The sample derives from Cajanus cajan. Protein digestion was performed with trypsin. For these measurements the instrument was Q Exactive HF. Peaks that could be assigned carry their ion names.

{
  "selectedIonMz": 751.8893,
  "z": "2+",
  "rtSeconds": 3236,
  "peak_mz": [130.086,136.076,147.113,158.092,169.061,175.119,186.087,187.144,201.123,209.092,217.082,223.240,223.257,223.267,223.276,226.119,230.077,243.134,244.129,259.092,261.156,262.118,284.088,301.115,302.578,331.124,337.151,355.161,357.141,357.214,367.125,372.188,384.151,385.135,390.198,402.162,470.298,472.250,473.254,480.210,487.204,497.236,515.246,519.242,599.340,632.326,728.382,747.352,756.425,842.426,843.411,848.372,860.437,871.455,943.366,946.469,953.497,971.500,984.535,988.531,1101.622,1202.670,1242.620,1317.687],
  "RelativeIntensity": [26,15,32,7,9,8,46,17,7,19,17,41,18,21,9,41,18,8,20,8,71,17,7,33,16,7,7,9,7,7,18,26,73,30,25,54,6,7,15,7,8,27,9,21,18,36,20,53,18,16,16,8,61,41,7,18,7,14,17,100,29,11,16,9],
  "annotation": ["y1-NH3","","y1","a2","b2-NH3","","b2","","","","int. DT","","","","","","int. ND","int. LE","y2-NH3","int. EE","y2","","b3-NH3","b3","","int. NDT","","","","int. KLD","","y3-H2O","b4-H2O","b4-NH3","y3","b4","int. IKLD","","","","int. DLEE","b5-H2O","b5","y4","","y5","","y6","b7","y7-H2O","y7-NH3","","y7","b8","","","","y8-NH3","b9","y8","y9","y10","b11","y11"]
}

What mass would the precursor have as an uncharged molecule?
The calculation (m/z − 1.00728) × 2 returns 1501.764 Da.

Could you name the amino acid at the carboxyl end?
Lysine, written K.

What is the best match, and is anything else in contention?
ANDTIKLDLEENK
Match confidence: 99%

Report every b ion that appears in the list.
b2, b3, b4, b5, b7, b8, b9 and b11.

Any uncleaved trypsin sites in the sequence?
Uncut after K6; total 1.